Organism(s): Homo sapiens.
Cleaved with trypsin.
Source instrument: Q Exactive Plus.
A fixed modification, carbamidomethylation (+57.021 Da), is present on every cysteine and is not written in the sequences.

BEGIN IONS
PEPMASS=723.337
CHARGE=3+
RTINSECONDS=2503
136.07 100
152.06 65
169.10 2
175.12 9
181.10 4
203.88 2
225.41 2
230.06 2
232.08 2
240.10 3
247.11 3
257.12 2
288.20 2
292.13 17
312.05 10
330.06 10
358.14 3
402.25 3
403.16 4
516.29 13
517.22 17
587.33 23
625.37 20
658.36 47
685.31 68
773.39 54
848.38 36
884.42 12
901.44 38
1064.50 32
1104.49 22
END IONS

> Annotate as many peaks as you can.
685.31 → b_7
773.39 → y_7
658.36 → y_6
901.44 → y_8
848.38 → b_8
1064.50 → y_9
587.33 → y_5
1104.49 → b_10
517.22 → b_5
292.13 → int YQ
516.29 → y_4
884.42 → y_8-NH3
175.12 → y_1
402.25 → y_3
169.10 → b_2-NH3
288.20 → y_2
257.12 → int QQ

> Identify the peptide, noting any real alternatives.
  KGESDPAYQQYQDAANNLR (0.99)

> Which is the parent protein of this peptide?
Protein disulfide-isomerase A4 (PDIA4, P13667), residues 313 to 331.

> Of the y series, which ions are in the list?
y1, y2, y3, y4, y5, y6, y7, y8 and y9.

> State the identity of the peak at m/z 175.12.
Assignment for m/z 175.12: y_1, i.e. the last residue (R), charge 1+.

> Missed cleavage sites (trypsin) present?
The number of missed sites is 1: after K1.